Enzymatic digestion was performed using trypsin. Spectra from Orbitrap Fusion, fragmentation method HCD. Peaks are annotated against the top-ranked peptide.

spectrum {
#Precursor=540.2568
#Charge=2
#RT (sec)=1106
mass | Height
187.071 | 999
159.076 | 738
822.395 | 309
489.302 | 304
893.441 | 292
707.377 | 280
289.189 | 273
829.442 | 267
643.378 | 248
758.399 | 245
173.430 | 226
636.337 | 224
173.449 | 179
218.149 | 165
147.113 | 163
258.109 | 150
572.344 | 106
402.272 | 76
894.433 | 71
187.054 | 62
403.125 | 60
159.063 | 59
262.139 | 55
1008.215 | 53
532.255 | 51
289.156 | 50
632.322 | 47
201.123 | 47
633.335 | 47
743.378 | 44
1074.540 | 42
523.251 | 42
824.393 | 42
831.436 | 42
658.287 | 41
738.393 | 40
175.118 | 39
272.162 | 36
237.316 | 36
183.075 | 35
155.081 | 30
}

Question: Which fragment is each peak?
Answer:
y(1)+ +K 147.113
y(2)+ +A 218.149
y(3)+ +A 289.189
y(4)+ +I 402.272
y(5)+ +S 489.302
y(6)+ +M(+15.99) 636.337
y(7)+ +A 707.377
y(8)+ +D 822.395
y(9)+ +A 893.441
b(2)+ +GE 187.071
b(3)+ +A 258.109
y(2)-NH3+ 201.123
y(3)-NH3+ 272.162
y(6)-CH4SO+ 572.344
y(7)-CH4SO+ 643.378
y(9)-CH4SO+ 829.442
a(2)+ 159.076

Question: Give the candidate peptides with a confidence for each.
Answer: GEADAM(+15.99)SIAAK (very high)

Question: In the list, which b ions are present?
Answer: b2 and b3.

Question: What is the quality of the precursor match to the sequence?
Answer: Theoretical m/z = 540.2555, thus error = +2.4 ppm.

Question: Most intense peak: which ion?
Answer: m/z 187.071, ion b(2)+, the first 2 residues (GE), charge 1+.

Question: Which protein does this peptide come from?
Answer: Cell wall binding protein cwp2 (cwp2, Q183M5), residues 457 to 467.